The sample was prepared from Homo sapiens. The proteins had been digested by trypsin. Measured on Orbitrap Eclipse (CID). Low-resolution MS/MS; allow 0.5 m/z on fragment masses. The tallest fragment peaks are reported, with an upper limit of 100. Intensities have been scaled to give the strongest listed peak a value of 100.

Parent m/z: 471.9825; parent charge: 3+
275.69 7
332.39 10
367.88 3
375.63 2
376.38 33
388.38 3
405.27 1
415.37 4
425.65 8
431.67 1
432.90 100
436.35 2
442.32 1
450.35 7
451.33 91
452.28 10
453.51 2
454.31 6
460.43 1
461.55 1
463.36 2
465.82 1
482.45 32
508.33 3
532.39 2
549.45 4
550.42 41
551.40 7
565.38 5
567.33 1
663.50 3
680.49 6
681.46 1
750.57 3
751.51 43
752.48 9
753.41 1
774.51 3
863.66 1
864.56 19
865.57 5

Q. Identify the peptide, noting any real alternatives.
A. (+304.21)-YVLALVK(+304.21) - secure

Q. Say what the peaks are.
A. 275.69: y2++; 332.39: y3++; 376.38: b4++; 432.90: b5++; 451.33: y1; 452.28: y1 isotope; 482.45: b6++; 549.45: b2-H2O; 550.42: y2; 551.40: y2 isotope; 663.50: y3; 680.49: b3; 681.46: b3 isotope; 751.51: b4; 752.48: b4 isotope; 864.56: b5; 865.57: b5 isotope

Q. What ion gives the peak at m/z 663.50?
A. The signal at m/z 663.50 corresponds to y3, namely the last 3 residues (LVK), charge 1+.